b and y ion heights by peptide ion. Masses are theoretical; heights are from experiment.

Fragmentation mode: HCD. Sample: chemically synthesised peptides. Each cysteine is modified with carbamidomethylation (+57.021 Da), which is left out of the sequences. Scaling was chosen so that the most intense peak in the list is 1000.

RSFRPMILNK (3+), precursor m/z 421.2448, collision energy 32
444.75 1000 (b7++)
558.31 937 (b9++)
501.29 924 (b8++)
388.21 684 (b6++)
147.11 506 (y1)
509.80 316 (y8++)
274.16 203 (b4++)
261.16 152 (y2)
391.21 89 (b3)
547.31 76 (b4)
888.49 51 (b7)
322.68 38 (b5++)
618.36 38 (y5)
715.42 38 (y6)
358.21 25 (y6++)
553.31 25 (y9++)
775.40 25 (b6)
309.69 13 (y5++)

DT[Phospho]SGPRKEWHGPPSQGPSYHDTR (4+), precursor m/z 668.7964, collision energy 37
276.17 1000 (y2)
528.25 380 (y4)
932.42 330 (y8)
691.32 300 (y5)
778.35 290 (y6)
875.40 270 (y7)
671.31 240 (y12++)
264.63 210 (y4++)
391.19 200 (y3)
438.20 170 (y7++)
622.79 140 (y11++)
1244.57 140 (y11)
175.12 130 (y1)
466.71 130 (y8++)
699.82 100 (y13++)
1147.51 90 (y10)
574.26 80 (y10++)
346.16 50 (y5++)
447.88 50 (y12+++)
768.35 50 (y14++)
1060.48 50 (y9)
761.33 40 (b20+++)
512.57 30 (y14+++)
389.68 20 (y6++)

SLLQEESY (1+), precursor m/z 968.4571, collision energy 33
201.12 1000 (b2)
314.21 530 (b3)
269.11 320 (y2)
571.31 310 (b5)
182.08 220 (y1)
442.27 200 (b4)
700.35 60 (b6)
527.20 40 (y4)
655.26 40 (y5)
787.38 30 (b7)

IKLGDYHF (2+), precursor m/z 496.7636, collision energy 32
751.34 1000 (y6)
303.15 460 (y2)
638.26 380 (y5)
440.22 330 (y7++)
466.21 270 (y3)
242.19 220 (b2)
879.44 190 (y7)
166.09 140 (y1)
355.27 110 (b3)
414.22 60 (b7++)
527.32 30 (b5)

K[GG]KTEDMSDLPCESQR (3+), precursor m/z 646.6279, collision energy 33
776.34 1000 (y6)
388.67 490 (y6++)
1049.46 240 (b8)
679.28 220 (y5)
525.23 130 (b8++)
519.25 100 (y4)
716.36 80 (b5)
1162.54 80 (b9)
390.21 70 (y3)
889.42 60 (y7)
847.40 50 (b6)
1004.45 50 (y8)
175.12 40 (y1)
371.24 40 (b2)
445.21 30 (y7++)
601.33 30 (b4)
934.43 30 (b7)
1091.48 30 (y9)
303.18 20 (y2)
424.20 20 (b6++)
467.72 20 (b7++)
581.77 20 (b9++)
358.68 10 (b5++)